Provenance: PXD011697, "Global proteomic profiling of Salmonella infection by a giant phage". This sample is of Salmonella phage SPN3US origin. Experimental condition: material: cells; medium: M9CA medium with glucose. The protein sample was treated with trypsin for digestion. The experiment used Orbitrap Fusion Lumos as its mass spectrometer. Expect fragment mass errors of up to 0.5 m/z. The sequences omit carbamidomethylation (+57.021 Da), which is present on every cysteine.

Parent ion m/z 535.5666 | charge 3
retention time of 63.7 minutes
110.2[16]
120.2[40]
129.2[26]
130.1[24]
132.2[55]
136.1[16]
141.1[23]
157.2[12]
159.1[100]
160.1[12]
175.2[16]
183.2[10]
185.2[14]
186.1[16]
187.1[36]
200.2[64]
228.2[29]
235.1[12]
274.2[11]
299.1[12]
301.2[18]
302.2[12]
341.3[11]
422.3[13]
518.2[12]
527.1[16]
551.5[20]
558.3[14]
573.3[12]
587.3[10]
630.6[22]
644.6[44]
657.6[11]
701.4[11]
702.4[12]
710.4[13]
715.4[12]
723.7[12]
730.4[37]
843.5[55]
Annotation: [(132.2, "y1"), (187.1, "b2"), (715.4, "b6"), (843.5, "b7"), (422.3, "b7 2+"), (644.6, "b11 2+"), (110.2, "immonium H"), (120.2, "immonium F"), (159.1, "immonium W")]
Peptide: ADFEDHKDDVDWL - 0.90
PTMs: none
Chemical formula: C71H97N17O26
Matched intensity: 41%
Bonds covered: 5 of 12
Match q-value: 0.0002
Observed mass: 1603.678 Da